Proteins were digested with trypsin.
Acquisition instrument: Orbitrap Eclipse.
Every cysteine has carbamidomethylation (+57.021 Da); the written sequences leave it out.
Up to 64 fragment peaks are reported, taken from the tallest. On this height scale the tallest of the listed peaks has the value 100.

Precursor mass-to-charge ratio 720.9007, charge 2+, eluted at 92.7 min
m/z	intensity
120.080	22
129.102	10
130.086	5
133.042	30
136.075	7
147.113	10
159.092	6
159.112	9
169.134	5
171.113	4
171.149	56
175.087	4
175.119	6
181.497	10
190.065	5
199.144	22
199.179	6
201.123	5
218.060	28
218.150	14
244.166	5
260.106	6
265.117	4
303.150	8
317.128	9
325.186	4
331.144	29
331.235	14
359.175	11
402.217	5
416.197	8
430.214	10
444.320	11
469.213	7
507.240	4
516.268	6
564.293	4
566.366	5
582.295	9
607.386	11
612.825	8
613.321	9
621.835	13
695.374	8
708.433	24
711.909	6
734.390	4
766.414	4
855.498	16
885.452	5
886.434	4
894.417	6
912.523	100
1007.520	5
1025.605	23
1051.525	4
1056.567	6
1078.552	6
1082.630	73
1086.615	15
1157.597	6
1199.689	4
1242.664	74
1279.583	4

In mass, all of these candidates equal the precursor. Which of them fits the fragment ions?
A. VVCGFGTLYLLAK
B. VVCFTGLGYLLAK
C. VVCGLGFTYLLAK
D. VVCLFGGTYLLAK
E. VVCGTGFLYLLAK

(C)
Count of matched b and y ions: 12 for A, 10 for B, 15 for C, 11 for D and 12 for E.

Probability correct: 99%
Annotation:
- 147.113: y1
- 218.150: y2
- 331.235: y3
- 444.320: y4
- 607.386: y5
- 708.433: y6
- 855.498: y7
- 912.523: y8
- 1025.605: y9
- 1082.630: y10
- 1242.664: y11
- 621.835: y11^2
- 199.144: b2
- 359.175: b3
- 416.197: b4
- 129.102: y1-H2O
- 130.086: y1-NH3
- 201.123: y2-NH3
- 612.825: y11-H2O^2
- 613.321: y11-NH3^2
- 171.149: a2
- 171.113: int. GL
- 190.065: int. CG-CO
- 218.060: int. CG
- 260.106: int. VC
- 265.117: int. TY
- 317.128: int. VCG
- 331.144: int. CGL
- 430.214: int. VCGL
- 120.080: F immonium
- 133.042: C(cam) immonium
- 136.075: Y immonium